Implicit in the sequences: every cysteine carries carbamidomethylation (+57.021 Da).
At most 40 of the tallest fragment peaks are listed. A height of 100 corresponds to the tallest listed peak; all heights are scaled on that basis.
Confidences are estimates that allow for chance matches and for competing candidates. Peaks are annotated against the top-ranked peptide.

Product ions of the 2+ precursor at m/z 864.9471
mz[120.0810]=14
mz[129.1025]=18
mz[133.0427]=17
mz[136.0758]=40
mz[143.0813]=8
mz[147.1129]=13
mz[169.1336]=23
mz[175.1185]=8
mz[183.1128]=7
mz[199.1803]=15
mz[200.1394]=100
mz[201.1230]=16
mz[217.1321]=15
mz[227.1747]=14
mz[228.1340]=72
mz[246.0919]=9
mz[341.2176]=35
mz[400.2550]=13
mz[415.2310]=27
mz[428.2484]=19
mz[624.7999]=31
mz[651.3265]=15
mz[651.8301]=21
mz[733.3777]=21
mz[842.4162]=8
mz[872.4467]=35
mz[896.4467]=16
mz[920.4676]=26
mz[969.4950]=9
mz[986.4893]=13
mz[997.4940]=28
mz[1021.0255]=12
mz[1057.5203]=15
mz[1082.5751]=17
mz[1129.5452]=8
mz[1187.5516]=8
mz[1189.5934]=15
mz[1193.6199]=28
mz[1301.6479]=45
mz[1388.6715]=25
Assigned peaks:
147.1129,y1
872.4467,y8
986.4893,y9
1057.5203,y10
1301.6479,y12
651.3265,y12++
1388.6715,y13
228.1340,b2
341.2176,b3
428.2484,b4
129.1025,y1-H2O
415.2310,y4-H2O
200.1394,a2
400.2550,a4
183.1128,int(LS-H2O)
199.1803,int(IL-CO)
201.1230,int(LS)
227.1747,int(IL)
120.0810,imm F
651.8301,y12++ iso1
Candidate peptides: {"NILSPFANPDQVNATK": "90%"}
Calculated monoisotopic mass: 1727.8842 Da
Precursor error: -2.7 ppm
Matched intensity: 61%
Bonds covered: 7 of 15
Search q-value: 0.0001
Order taken from the database: N1-I2, P5-F6, P9-T15

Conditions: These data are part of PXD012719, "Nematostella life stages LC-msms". Source species: Nematostella vectensis. The proteins had been digested by trypsin. The instrument in this experiment was Q Exactive; ions were fragmented by HCD.